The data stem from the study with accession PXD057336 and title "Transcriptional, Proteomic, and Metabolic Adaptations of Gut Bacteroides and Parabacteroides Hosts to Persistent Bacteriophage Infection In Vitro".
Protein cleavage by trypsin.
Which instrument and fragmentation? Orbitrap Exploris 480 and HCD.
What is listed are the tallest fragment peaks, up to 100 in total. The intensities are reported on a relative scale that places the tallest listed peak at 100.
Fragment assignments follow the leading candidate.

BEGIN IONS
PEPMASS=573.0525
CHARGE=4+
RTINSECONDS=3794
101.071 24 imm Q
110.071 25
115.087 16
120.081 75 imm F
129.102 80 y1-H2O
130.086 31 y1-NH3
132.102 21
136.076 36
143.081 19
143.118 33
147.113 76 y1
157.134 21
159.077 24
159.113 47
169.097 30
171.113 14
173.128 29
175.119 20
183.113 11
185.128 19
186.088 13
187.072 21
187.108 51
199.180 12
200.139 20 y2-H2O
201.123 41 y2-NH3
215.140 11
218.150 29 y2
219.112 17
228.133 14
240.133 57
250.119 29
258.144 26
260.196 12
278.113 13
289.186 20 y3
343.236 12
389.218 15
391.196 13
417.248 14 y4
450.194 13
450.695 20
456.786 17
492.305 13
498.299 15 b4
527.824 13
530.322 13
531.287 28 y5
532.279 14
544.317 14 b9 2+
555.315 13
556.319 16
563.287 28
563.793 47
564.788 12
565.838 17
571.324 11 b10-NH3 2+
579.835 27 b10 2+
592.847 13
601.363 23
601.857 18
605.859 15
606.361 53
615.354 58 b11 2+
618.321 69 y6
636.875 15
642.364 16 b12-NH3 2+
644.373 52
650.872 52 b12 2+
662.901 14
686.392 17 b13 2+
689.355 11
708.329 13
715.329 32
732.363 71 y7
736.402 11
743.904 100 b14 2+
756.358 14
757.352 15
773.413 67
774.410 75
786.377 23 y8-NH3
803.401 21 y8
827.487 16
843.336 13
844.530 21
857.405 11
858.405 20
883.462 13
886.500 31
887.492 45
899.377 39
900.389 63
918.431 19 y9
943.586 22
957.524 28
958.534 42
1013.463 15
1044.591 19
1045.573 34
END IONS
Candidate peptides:
- IRIDKNSIFAAAADANSNQAAK, very high, 99%
Modifications: none | Formula: C97H161N31O33 | Calculated monoisotopic mass: 2288.1873 Da | Precursor mass error: -2.8 ppm | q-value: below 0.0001 | Taxon: Bacteroides intestinalis | Neutral mass: 2288.181 Da
Another precursor seems to contribute: VSALEAAINGAK, 2+, precursor 572.32. Ions: 187.108 [b2] | 258.144 [b3] | 644.373 [y7] | 773.413 [y8] | 886.500 [y9]